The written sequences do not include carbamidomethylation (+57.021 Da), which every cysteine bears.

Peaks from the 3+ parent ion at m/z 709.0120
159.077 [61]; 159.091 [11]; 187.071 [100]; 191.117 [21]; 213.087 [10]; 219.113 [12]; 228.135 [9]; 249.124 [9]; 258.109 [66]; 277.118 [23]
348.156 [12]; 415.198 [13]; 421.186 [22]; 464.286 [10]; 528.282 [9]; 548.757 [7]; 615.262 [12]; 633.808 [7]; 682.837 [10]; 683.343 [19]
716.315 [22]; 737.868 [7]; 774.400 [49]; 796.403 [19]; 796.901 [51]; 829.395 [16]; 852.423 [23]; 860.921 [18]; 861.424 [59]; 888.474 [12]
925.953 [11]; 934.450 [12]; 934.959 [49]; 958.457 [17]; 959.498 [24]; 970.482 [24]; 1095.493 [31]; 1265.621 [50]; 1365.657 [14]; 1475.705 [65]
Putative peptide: DAAFEVQVGLHELTGHGCGK - 99%
Modified residues: only the fixed ones | Formula: C91H141N27O30S | Matched intensity: 65% | Cleavages seen: 12 of 19 | Organism: Sordaria macrospora | Measured neutral mass: 2124.014 Da | Stretches of unproven order: D1-A2, V6-Q7, G9-L10, G15-H16, G17-K20
Marked peaks: {"a_2+": 159.077, "b_2+": 187.071, "internal-AF-CO": 191.117, "internal-AF": 219.113, "internal-VQ": 228.135, "internal-FE-CO": 249.124, "b_3+": 258.109, "internal-FE": 277.118, "internal-AFE": 348.156, "y_8++": 415.198, "y_4+": 421.186, "y_6+": 615.262, "y_13++": 682.837, "y_7+": 716.315, "y_14-H2O++": 737.868, "y_15++": 796.403, "y_8+": 829.395, "y_16-NH3++": 852.423, "y_16++": 860.921, "y_17-NH3++": 925.953, "y_17++": 934.450, "y_9+": 958.457, "y_10+": 1095.493, "y_12+": 1265.621, "y_14-NH3+": 1475.705}

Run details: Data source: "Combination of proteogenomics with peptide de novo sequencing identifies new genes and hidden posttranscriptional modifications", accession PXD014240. Material from Sordaria macrospora was analysed. Experimental condition: strain: R19027 (wild type); genotype: wild type; genome: PRJNA391581; material: mycelium; time: 7 days; medium: BMM liquid medium; method: trypsin digestion, pH 8. Protease used: trypsin.